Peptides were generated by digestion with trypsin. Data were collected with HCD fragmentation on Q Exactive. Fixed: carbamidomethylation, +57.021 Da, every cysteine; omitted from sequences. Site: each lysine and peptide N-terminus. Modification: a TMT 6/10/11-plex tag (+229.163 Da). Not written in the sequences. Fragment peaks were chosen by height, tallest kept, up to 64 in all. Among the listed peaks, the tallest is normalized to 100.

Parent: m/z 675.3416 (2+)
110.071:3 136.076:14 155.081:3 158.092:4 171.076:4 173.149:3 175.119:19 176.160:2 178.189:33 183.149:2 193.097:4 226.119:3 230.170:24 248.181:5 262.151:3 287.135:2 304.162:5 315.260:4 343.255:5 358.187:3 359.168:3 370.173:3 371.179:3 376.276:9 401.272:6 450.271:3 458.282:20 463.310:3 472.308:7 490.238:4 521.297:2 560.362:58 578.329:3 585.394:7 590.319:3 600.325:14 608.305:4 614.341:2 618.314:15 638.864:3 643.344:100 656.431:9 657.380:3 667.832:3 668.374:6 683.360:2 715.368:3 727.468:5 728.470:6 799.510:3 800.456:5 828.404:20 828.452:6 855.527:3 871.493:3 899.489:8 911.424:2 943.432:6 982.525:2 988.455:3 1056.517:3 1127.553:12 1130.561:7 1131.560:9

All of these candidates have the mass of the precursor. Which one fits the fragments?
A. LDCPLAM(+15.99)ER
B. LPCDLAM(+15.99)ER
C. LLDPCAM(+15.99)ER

A
Per candidate, the matched b and y ions number 8 for A, 6 for B and 5 for C.

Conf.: confident, 99%
Matched peaks: precursor-CH4SO(2+) at 643.344, intact tag at 230.170, y7-CH4SO at 828.404, b2 at 458.282, y1 at 175.119, b3 at 618.314, b6 at 899.489, y8-CH4SO at 943.432, b5 at 828.452, y6-CH4SO at 668.374, b1 at 343.255, y2 at 304.162, a5 at 800.456, a1 at 315.260, y1-NH3 at 158.092, a3 at 590.319, a6 at 871.493, b4 at 715.368, y2-NH3 at 287.135, b7-CH4SO at 982.525